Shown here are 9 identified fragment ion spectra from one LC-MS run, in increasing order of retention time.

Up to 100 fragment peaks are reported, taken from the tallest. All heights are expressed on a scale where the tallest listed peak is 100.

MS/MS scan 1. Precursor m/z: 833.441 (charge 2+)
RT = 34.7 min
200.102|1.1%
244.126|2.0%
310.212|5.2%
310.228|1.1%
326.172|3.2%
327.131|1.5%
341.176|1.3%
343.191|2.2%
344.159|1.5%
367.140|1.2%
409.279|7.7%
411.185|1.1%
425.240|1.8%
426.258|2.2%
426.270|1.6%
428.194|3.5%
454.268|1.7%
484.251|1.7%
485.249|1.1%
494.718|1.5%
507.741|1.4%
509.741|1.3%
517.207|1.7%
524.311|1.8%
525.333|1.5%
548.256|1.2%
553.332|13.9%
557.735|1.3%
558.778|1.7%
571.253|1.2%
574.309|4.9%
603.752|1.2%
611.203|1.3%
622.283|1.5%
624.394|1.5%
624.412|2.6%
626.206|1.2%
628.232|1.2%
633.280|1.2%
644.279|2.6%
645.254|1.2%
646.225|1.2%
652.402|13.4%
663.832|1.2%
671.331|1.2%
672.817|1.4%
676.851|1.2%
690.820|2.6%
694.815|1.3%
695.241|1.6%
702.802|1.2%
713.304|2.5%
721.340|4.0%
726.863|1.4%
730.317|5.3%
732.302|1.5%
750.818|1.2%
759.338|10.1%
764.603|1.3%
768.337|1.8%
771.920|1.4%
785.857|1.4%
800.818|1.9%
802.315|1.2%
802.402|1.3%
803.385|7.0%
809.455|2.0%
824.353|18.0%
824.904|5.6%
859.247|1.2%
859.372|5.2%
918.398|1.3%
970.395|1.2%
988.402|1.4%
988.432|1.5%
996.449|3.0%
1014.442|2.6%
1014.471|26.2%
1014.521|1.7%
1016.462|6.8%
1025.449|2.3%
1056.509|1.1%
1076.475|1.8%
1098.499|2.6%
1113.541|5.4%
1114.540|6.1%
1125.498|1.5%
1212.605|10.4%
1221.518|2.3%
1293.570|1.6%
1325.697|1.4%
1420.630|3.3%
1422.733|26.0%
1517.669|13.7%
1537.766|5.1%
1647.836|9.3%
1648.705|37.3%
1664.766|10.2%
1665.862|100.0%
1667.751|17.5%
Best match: KDPIVVPDNNYVHR
ID confidence: very strong, 99%
Other contenders: nothing close
Fragment ions:
- b(2), 244.126
- int(PIV), 310.212
- int(DPI), 326.172
- int(PDN), 327.131
- b(3), 341.176
- int(PIVV), 409.279
- int(DPIV), 425.240
- a(4), 426.270
- b(4), 454.268
- y(8)^2, 507.741
- b(5), 553.332
- y(4), 574.309
- b(6), 652.402
- y(5)-NH3, 671.331
- y(6), 802.402
- y(8)-H2O, 996.449
- y(8), 1014.471
- y(9), 1113.541
- y(9) isotope, 1114.540
- y(10), 1212.605
- y(11), 1325.697
- y(12), 1422.733
- y(13), 1537.766
- parent, 1665.862

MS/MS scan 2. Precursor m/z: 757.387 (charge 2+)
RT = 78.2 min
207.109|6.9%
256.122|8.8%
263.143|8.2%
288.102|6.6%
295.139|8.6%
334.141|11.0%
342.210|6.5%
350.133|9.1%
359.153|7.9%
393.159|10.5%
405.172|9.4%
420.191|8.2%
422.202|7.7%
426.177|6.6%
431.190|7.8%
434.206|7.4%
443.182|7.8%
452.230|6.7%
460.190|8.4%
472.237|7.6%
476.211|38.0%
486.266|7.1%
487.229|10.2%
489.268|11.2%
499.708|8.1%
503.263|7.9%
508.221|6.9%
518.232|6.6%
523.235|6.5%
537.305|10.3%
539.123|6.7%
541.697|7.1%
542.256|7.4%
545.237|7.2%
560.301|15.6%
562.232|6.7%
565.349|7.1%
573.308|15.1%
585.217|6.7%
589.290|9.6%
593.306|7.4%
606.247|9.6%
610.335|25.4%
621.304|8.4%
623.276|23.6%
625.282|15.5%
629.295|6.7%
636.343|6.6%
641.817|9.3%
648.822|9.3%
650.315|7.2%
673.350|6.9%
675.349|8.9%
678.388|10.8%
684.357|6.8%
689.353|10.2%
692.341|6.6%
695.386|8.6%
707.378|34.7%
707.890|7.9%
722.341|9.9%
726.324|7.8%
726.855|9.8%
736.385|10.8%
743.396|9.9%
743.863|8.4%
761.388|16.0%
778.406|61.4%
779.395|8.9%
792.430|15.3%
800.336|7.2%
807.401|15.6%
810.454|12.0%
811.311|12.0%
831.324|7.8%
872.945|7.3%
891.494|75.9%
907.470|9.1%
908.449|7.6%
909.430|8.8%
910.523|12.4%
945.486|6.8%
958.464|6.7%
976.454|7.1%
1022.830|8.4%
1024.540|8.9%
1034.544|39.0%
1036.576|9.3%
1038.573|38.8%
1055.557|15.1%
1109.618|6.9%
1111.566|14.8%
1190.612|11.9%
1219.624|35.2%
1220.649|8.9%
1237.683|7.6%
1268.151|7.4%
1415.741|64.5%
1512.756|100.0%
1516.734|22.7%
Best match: FEQAFVNSLVFGR
ID confidence: strong, 90%
Other contenders: nothing close
Fragment ions:
- b(3), 405.172
- b(4), 476.211
- b(5)-NH3, 606.247
- y(11)-H2O^2, 610.335
- b(5), 623.276
- y(12)-NH3^2, 675.349
- y(6), 678.388
- b(6), 722.341
- y(7), 792.430
- y(8), 891.494
- y(9), 1038.573
- y(10), 1109.618
- y(11)-NH3, 1220.649
- y(11), 1237.683

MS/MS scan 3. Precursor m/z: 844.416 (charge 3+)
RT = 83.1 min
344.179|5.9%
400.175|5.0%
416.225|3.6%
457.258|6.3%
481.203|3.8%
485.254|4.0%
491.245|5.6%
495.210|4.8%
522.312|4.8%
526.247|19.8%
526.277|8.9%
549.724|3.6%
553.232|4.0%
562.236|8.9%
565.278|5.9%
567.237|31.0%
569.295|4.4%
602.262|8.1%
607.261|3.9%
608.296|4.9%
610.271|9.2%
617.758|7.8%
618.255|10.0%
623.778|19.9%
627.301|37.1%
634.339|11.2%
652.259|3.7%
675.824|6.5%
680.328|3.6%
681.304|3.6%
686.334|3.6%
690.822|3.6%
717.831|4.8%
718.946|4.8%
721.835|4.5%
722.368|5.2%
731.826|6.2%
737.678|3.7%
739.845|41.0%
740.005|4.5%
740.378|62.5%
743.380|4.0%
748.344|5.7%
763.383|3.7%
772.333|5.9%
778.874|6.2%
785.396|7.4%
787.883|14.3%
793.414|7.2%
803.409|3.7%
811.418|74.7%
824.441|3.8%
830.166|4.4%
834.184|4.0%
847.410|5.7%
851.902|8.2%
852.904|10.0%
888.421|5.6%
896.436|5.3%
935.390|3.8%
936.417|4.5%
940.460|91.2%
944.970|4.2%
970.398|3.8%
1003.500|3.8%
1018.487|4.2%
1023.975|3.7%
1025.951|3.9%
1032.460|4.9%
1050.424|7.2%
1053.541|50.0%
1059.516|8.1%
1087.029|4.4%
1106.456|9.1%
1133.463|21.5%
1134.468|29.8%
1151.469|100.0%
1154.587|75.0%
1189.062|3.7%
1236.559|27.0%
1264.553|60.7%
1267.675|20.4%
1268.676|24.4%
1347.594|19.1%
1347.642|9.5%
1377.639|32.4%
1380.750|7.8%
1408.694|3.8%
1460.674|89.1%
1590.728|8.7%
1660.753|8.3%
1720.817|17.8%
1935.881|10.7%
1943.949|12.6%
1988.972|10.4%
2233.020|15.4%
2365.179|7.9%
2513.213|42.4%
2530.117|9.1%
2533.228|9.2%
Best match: YGGGFHSTQDTILTLEALTEYSK
ID confidence: very strong, 99%
Other contenders: nothing close
Fragment ions:
- int(TLE), 344.179
- y(4), 526.247
- b(11)-H2O^2, 567.237
- y(5)-NH3, 610.271
- b(12)-H2O^2, 623.778
- y(5), 627.301
- y(11)^2, 634.339
- y(6)-H2O, 722.368
- b(14)^2, 739.845
- y(6), 740.378
- b(15)-NH3^2, 787.883
- y(7)-H2O, 793.414
- y(7), 811.418
- b(16)-H2O^2, 851.902
- b(17)^2, 896.436
- b(9), 935.390
- y(8), 940.460
- b(19)^2, 1003.500
- b(10), 1050.424
- y(9), 1053.541
- b(11)-H2O, 1133.463
- b(11)-H2O isotope, 1134.468
- b(11), 1151.469
- y(10), 1154.587
- a(12), 1236.559
- b(12), 1264.553
- y(11), 1267.675
- y(11) isotope, 1268.676
- b(13), 1377.639
- y(12), 1380.750
- b(14)-H2O, 1460.674
- b(16), 1720.817
- b(19)-NH3, 1988.972

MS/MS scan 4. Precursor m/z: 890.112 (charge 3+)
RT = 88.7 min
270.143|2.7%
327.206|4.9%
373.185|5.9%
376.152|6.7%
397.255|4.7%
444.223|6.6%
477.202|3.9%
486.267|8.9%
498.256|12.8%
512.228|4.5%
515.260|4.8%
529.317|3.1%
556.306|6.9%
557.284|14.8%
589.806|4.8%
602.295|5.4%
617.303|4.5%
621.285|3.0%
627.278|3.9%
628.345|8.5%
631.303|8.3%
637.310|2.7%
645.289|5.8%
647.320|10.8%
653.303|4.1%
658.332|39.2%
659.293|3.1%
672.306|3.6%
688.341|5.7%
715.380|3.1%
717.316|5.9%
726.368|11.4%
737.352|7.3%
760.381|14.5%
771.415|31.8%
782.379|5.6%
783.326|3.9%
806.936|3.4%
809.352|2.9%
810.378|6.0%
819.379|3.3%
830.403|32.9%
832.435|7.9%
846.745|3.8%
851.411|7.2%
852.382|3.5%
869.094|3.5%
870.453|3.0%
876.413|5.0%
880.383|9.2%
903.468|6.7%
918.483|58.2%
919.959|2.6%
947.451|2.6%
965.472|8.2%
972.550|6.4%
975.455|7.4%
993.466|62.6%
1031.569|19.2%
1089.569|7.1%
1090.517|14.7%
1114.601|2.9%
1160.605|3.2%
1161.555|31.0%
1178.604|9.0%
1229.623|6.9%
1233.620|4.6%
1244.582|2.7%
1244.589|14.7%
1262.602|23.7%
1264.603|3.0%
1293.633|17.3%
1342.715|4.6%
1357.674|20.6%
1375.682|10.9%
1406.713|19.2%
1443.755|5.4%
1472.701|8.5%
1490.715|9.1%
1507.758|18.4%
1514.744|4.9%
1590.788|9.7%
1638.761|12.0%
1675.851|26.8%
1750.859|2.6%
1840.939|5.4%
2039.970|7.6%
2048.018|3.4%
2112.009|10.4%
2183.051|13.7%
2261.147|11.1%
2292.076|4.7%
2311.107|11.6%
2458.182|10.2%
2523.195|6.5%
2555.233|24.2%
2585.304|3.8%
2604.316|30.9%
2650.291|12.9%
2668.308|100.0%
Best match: IPFQAASDYPATLDM[Oxidation]IFITC[Carbamidomethyl]HLK
ID confidence: very strong, 99%
Other contenders: nothing close
Fragment ions:
- int(PAT), 270.143
- int(PFQ), 373.185
- int(DYP), 376.152
- y(3), 397.255
- int(PFQA), 444.223
- int(TLDM[Oxidation]), 477.202
- b(4), 486.267
- int(PATLD), 498.256
- int(ITC[Carbamidomethyl]H), 512.228
- int(PFQAA), 515.260
- y(4), 557.284
- y(9)^2, 589.806
- int(PFQAAS), 602.295
- b(6), 628.345
- int(PATLDM[Oxidation]), 645.289
- y(10)^2, 647.320
- y(5), 658.332
- b(7), 715.380
- y(6), 771.415
- b(8), 830.403
- y(7), 918.483
- y(15)^2, 919.959
- a(9), 965.472
- b(9)-H2O, 975.455
- b(9), 993.466
- y(8), 1031.569
- b(10), 1090.517
- y(9)-CH4SO, 1114.601
- y(9)-H2O, 1160.605
- b(11), 1161.555
- y(9), 1178.604
- b(12)-H2O, 1244.589
- b(12), 1262.602
- y(10), 1293.633
- y(11)-CH4SO, 1342.715
- b(13)-H2O, 1357.674
- b(13), 1375.682
- y(11), 1406.713
- y(12)-CH4SO, 1443.755
- b(14)-H2O, 1472.701
- b(14), 1490.715
- y(12), 1507.758
- y(14), 1675.851
- y(18)-CH4SO, 2048.018
- y(19), 2183.051
- y(20), 2311.107
- y(21), 2458.182
- y(22), 2555.233
- parent, 2668.308
Probably co-isolated: STAPDFASVAAAC[Carbamidomethyl]NVAVK, 2+, precursor 889.94. Ions: y(8) 832.435, b(9) 876.413, y(9) 903.468, b(10) 947.451, y(11) 1089.569, y(16) 1590.788

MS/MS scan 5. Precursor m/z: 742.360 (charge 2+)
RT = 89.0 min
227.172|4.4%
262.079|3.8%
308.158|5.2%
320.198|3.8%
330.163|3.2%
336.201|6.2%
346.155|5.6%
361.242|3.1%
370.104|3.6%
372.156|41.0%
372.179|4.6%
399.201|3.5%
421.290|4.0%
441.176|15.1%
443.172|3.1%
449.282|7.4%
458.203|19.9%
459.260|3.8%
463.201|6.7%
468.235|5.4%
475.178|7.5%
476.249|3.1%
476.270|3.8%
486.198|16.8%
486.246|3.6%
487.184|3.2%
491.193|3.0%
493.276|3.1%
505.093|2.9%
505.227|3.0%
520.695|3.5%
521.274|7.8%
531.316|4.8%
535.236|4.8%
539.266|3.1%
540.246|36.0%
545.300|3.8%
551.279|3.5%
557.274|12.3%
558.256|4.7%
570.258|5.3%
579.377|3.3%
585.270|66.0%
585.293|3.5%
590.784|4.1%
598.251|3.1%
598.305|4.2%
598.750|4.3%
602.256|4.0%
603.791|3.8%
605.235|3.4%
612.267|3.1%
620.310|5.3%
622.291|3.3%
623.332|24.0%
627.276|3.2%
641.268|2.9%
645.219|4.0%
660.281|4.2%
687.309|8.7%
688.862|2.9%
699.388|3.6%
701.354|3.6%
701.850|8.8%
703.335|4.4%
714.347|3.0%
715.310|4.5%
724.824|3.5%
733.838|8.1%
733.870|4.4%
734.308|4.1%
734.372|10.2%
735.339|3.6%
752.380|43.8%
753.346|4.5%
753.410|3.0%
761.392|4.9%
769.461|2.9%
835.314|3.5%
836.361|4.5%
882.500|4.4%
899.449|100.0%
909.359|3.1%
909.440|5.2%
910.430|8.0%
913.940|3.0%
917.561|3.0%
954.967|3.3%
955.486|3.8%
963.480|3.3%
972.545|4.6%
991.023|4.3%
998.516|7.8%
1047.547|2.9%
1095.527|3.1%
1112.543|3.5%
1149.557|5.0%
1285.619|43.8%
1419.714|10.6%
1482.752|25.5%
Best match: [Gln->pyro-Glu]-QIM[Oxidation]NVFEFDTIK
ID confidence: very strong, 99%
Other contenders: nothing close
Fragment ions:
- b(3)-CH4SO, 308.158
- int(DTI), 330.163
- y(3), 361.242
- b(3), 372.156
- a(4), 458.203
- y(4), 476.270
- b(4), 486.198
- a(5), 557.274
- b(5), 585.270
- y(5), 623.332
- b(6)-NH3, 715.310
- parent-NH3^2, 733.838
- y(6)-H2O, 734.372
- y(6), 752.380
- y(7), 899.449
- y(8), 998.516
- y(9)-NH3, 1095.527
- y(9), 1112.543

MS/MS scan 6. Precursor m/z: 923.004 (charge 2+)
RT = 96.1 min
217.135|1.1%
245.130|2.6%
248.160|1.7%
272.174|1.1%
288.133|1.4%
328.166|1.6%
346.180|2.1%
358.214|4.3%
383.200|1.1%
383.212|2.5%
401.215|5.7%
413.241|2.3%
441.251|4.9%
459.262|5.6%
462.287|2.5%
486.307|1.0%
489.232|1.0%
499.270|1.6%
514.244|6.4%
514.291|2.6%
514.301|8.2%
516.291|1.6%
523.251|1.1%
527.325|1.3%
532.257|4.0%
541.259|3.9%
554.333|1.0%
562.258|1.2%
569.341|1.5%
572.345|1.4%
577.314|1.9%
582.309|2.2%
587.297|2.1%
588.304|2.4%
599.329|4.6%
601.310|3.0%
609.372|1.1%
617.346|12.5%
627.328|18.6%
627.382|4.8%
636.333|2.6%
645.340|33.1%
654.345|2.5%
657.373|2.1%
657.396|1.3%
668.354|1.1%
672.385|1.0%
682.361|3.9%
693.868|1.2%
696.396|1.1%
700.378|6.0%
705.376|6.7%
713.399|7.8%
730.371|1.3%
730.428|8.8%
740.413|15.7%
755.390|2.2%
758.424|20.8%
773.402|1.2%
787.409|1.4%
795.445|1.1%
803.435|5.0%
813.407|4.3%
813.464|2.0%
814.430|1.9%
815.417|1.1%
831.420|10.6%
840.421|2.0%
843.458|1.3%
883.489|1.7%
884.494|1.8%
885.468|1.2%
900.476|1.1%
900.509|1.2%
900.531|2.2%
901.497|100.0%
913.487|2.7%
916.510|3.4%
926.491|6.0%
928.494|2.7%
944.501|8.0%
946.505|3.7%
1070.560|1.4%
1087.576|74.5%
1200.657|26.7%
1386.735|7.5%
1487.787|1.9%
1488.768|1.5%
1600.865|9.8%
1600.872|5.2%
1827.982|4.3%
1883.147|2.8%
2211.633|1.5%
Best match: IMLTWLWPVQDTITK
ID confidence: very strong, 99%
Other contenders: nothing close
Fragment ions:
- a(2), 217.135
- b(2), 245.130
- y(2), 248.160
- int(TW), 288.133
- int(MLT-H2O), 328.166
- int(MLT), 346.180
- b(3), 358.214
- int(LTW), 401.215
- b(4)-H2O, 441.251
- b(4), 459.262
- y(4), 462.287
- int(LTWL), 514.301
- int(MLTW), 532.257
- int(PVQDT), 541.259
- y(5), 577.314
- int(TWLW), 587.297
- a(5), 617.346
- b(5)-H2O, 627.328
- b(5), 645.340
- int(PVQDTI), 654.345
- y(11)^2, 693.868
- y(6), 705.376
- a(6), 730.428
- b(6)-H2O, 740.413
- b(6), 758.424
- y(7)-NH3, 787.409
- y(8)-H2O, 883.489
- y(8)-H2O isotope, 884.494
- y(8), 901.497
- a(7), 916.510
- b(7)-H2O, 926.491
- b(7), 944.501
- y(9), 1087.576
- y(10), 1200.657
- y(11), 1386.735
- y(12), 1487.787
- y(13), 1600.872

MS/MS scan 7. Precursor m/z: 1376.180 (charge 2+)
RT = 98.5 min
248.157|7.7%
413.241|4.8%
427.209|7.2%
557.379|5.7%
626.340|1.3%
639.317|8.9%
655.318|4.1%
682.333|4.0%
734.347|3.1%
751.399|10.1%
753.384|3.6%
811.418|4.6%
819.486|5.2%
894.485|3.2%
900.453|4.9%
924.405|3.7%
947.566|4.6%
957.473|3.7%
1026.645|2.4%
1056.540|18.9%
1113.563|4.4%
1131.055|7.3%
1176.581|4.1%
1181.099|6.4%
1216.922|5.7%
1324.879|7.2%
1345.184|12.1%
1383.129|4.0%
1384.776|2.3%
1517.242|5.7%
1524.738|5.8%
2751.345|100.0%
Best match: YLDVYVFGVGSDIFDEDIM[Oxidation]PLVTK
ID confidence: strong, 90%
Other contenders: nothing close
Fragment ions:
- b(6), 753.384
- b(7), 900.453
- b(8), 957.473
- b(9), 1056.540
- b(10), 1113.563
- y(20)^2, 1131.055
- y(10), 1176.581
- parent, 2751.345

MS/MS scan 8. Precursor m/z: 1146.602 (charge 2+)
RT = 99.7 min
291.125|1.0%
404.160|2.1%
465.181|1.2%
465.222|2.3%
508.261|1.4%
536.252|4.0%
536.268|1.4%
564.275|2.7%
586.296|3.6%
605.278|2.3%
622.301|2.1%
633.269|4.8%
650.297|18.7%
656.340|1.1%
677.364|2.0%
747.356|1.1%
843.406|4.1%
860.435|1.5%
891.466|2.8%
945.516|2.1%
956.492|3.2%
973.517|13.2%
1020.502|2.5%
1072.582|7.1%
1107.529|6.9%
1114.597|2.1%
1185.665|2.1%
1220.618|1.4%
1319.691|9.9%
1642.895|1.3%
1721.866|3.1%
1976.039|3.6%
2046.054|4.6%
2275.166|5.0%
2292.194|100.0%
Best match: VFAM[Oxidation]ANPLIVISEDVLC[Carbamidomethyl]SAVK
ID confidence: very strong, 99%
Other contenders: nothing close
Fragment ions:
- int(AM[Oxidation]AN), 404.160
- b(4), 465.222
- a(5), 508.261
- b(5), 536.252
- y(5), 564.275
- b(6)-CH4SO, 586.296
- a(6), 622.301
- b(6)-NH3, 633.269
- b(6), 650.297
- y(6), 677.364
- b(7), 747.356
- b(8)-NH3, 843.406
- b(8), 860.435
- y(8), 891.466
- a(9), 945.516
- b(9)-NH3, 956.492
- b(9), 973.517
- y(9), 1020.502
- b(10), 1072.582
- y(10), 1107.529
- parent-CH4SO^2, 1114.597
- b(11), 1185.665
- y(11), 1220.618
- y(12), 1319.691
- y(15), 1642.895
- y(19), 2046.054
- parent, 2292.194

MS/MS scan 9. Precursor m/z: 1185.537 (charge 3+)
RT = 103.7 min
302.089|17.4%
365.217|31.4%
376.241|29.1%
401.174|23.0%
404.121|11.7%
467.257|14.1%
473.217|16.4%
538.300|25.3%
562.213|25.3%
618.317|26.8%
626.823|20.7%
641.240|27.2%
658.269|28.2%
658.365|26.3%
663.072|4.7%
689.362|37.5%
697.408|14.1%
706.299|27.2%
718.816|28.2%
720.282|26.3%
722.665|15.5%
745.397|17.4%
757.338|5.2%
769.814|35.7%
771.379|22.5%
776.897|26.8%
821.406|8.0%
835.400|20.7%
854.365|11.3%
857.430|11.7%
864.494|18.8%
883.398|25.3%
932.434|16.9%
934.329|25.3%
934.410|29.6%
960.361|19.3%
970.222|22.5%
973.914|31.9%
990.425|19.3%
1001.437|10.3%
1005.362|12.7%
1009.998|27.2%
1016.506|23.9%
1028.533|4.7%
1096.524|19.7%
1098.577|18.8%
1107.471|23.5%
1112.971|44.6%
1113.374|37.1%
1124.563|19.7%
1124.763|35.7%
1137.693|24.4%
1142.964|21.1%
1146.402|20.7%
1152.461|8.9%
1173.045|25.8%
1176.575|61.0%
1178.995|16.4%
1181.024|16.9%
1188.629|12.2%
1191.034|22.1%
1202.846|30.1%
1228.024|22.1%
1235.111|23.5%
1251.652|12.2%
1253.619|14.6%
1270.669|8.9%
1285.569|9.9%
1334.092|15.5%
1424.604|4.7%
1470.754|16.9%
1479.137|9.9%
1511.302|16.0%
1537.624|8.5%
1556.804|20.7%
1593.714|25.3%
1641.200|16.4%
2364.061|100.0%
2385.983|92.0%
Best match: AAGATIATAEQLTAAFEDGLDQC[Carbamidomethyl]DAGWMADQTVR
ID confidence: strong, 90%
Other contenders: nothing close
Fragment ions:
- b(6)-H2O, 467.257
- b(7)-H2O, 538.300
- y(5), 618.317
- y(6), 689.362
- b(10), 857.430
- y(15)^2, 883.398
- b(12), 1098.577
- y(19)^2, 1107.471
- y(20)^2, 1142.964
- b(14)-NH3, 1253.619
- b(14), 1270.669
- y(23)^2, 1285.569
- b(16)-H2O, 1470.754
- y(13), 1537.624

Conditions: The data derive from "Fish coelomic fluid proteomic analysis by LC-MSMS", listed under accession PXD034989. The study characterises the proteome of rainbow trout coelomic fluid and looks for proteins that explain why salmonid eggs stay viable after ovulation. Coelomic fluid from three salmonid species was compared with ovarian fluid from non-salmonid fishes. Rainbow trout coelomic fluid was also fractionated by gel filtration and anion exchange, and the fractions that preserved egg viability were analysed. The digesting enzyme was trypsin. Measurements were performed with timsTOF Pro as the instrument.